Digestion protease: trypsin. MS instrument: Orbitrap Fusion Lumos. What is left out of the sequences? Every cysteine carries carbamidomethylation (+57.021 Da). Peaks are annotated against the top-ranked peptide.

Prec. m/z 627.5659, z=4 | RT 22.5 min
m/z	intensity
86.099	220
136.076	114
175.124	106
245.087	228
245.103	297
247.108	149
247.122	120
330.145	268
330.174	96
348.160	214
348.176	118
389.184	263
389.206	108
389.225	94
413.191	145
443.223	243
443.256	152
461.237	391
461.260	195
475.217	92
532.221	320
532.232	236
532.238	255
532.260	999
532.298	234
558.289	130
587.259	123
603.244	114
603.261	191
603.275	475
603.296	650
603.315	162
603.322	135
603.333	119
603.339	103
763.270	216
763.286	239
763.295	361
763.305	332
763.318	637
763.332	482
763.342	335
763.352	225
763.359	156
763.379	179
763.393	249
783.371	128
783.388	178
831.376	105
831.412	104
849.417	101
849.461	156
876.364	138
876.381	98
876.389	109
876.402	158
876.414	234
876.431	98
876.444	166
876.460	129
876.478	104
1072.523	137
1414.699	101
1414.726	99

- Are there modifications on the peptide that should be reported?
  Yep: oxidation on M2 and oxidation on M9.

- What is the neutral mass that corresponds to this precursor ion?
  From (m/z − 1.00728) × 4 we get 2506.234 Da.

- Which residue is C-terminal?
  It is arginine (R).

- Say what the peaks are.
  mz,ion
763.318,y7
603.275,y6
461.237,b4
330.145,b3-H2O
389.184,internal PYQ
532.238,y5
443.223,b4-H2O
86.099,L/I immonium
348.160,b3
876.402,y8
247.108,b2
413.191,internal PM[+15.9949]PA
1072.523,y10
558.289,b5
136.076,Y immonium
175.124,y1
831.412,b7-H2O
849.417,b7
1414.699,y14
475.217,y4

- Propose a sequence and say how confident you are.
  VM[+15.9949]TIPYQPM[+15.9949]PASSPVICAGGQDR, probability 0.99

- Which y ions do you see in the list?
  y1, y4, y5, y6, y7, y8, y10 and y14.

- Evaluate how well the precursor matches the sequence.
  theoretical_mz=627.5486; error=+27.5 ppm.